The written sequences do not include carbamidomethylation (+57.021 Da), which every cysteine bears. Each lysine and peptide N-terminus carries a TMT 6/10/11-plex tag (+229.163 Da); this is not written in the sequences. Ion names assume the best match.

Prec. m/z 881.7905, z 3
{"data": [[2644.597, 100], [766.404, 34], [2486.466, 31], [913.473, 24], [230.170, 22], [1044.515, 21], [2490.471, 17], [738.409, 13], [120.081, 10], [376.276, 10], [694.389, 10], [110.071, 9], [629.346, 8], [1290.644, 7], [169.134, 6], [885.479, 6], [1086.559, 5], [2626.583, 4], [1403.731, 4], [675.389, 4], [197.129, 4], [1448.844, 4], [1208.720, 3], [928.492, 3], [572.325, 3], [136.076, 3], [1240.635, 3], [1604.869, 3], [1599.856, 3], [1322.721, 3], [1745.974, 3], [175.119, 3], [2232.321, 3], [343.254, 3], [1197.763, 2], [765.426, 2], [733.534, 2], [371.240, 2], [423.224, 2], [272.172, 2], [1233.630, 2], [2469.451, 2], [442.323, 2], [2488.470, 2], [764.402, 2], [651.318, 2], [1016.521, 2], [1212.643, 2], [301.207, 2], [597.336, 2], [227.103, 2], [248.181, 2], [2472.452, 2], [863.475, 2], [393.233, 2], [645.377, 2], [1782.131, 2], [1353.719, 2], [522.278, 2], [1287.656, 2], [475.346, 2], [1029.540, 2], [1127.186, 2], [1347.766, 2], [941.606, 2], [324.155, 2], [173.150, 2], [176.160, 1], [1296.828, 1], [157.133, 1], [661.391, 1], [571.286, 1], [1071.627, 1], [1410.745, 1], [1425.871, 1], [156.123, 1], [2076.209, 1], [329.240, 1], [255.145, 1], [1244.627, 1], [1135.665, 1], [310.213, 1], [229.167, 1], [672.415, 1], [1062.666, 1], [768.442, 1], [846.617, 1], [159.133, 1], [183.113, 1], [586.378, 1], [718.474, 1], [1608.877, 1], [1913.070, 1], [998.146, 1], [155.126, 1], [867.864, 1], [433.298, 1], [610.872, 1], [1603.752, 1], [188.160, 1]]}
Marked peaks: 175.119 is y1 +R; 272.172 is y2 +P; 371.240 is y3 +V; 597.336 is y5 +PE; 694.389 is y6 +P; 765.426 is y7 +A; 928.492 is y8 +Y; 1029.540 is y9 +T; 1086.559 is y10 +G; 1233.630 is y11 +F; 1290.644 is y12 +G; 1403.731 is y13 +L; 1599.856 is y15 +PV; 343.254 is b1 +L; 572.325 is b3 +ND; 629.346 is b4 +G; 766.404 is b5 +H; 913.473 is b6 +F; 1044.515 is b7 +M; 571.286 is b8^2 +P; 1240.635 is b9 +V; 1353.719 is b10 +L; 1410.745 is b11 +G; 255.145 is y2-NH3; 738.409 is a5; 885.479 is a6; 1016.521 is a7; 1212.643 is a9; 310.213 is int. PVL; 324.155 is int. PPE; 423.224 is int. PPEV; 110.071 is imm. H; 120.081 is imm. F; 136.076 is imm. Y; 230.170 is intact tag
Sequence: LNDGHFMPVLGFGTYAPPEVPR [confident, 99%]
Modifications: only the fixed ones; Elemental formula: C120[13C]4H184N29[15N]O32S; Calculated mass: 2642.3518 Da; Error: -0.8 ppm; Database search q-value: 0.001; Neutral mass: 2642.350 Da; Residues whose order the peaks leave open: N2-D3, P18-E19

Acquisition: Derived from Homo sapiens. Protease used: trypsin. Acquisition was done on Q Exactive HF-X. Fragment m/z values are singly charged equivalents where a charge could be assigned, and as recorded otherwise.